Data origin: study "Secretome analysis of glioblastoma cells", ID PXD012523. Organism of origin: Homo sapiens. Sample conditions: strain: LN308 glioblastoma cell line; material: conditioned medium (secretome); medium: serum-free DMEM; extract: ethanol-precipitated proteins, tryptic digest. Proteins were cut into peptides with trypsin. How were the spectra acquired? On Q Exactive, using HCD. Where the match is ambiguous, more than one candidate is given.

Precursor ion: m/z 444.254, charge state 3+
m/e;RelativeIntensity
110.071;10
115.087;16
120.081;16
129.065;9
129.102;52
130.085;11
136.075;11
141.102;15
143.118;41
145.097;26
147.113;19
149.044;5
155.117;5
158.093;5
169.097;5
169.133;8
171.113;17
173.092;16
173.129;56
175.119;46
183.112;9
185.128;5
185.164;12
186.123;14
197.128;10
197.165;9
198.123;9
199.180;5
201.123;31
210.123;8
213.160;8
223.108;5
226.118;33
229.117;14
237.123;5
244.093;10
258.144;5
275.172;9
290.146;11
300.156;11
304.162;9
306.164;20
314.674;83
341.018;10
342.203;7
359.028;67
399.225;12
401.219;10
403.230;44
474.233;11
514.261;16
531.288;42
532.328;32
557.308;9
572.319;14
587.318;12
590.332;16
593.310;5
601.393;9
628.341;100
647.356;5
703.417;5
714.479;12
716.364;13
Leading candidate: [+57.0215]-KVFASLPQVER
Match confidence: uncertain, 60%
Other candidates: K[+57.0215]VFASLPQVER - outside chance, 20%
Peak assignments for the leading candidate: 120.081 [immonium F]; 158.093 [y1-NH3]; 175.119 [y1]; 186.123 [b1]; 304.162 [y2]; 306.164 [y5-NH3(2+)]; 314.674 [y5(2+)]; 403.230 [y3]; 514.261 [y4-NH3]; 531.288 [y4]; 572.319 [b5-H2O]; 590.332 [b5]; 628.341 [y5]; 703.417 [b6]